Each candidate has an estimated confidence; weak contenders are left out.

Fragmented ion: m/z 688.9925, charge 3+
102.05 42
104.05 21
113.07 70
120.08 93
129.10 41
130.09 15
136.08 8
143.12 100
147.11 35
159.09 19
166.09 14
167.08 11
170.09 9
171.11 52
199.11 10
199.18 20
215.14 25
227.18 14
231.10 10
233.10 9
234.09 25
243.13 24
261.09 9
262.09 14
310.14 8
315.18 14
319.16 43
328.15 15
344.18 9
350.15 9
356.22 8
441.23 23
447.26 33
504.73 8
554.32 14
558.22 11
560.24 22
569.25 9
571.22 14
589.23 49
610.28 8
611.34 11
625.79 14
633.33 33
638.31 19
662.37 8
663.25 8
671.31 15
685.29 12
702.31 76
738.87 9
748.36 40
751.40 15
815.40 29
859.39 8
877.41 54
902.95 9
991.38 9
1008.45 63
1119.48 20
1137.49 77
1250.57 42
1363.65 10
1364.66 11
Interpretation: [Carbamidomethyl]-M[Oxidation]GPTELLIEMEDWKGDK 65%
Neutral mass: 2063.956 Da
Peak labels:
102.05 42 immonium E
104.05 21 immonium M
113.07 70 none
120.08 93 none
129.10 41 y_1-H2O
130.09 15 y_1-NH3
136.08 8 none
143.12 100 none
147.11 35 y_1
159.09 19 immonium W
166.09 14 none
167.08 11 none
170.09 9 none
171.11 52 int PT-CO
199.11 10 int PT
199.18 20 int LL-CO
215.14 25 int EL-CO
227.18 14 int LL
231.10 10 int TE
233.10 9 int EM-CO
234.09 25 a_2
243.13 24 int EL
261.09 9 int EM
262.09 14 b_2
310.14 8 int PTE-H2O
315.18 14 int WK
319.16 43 y_3
328.15 15 int PTE
344.18 9 int TEL
350.15 9 none
356.22 8 int ELL
441.23 23 int PTEL
447.26 33 y_4
504.73 8 y_8^2+
554.32 14 int PTELL
558.22 11 none
560.24 22 y_9-H2O^2+
569.25 9 y_9^2+
571.22 14 b_5-H2O
589.23 49 b_5
610.28 8 none
611.34 11 none
625.79 14 y_10^2+
633.33 33 y_5
638.31 19 b_6-CH4SO
662.37 8 none
663.25 8 none
671.31 15 none
685.29 12 none
702.31 76 b_6
738.87 9 y_12^2+
748.36 40 y_6
751.40 15 b_7-CH4SO
815.40 29 b_7
859.39 8 y_7-H2O
877.41 54 y_7
902.95 9 none
991.38 9 none
1008.45 63 y_8
1119.48 20 y_9-H2O
1137.49 77 y_9
1250.57 42 y_10
1363.65 10 y_11
1364.66 11 y_11 isotope

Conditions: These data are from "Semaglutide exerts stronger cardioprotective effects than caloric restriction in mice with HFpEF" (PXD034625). The sample was obtained from Mus musculus. Sample conditions: material: blood plasma. The peptides come from proteins digested with trypsin. For these spectra the fragmentation method was HCD.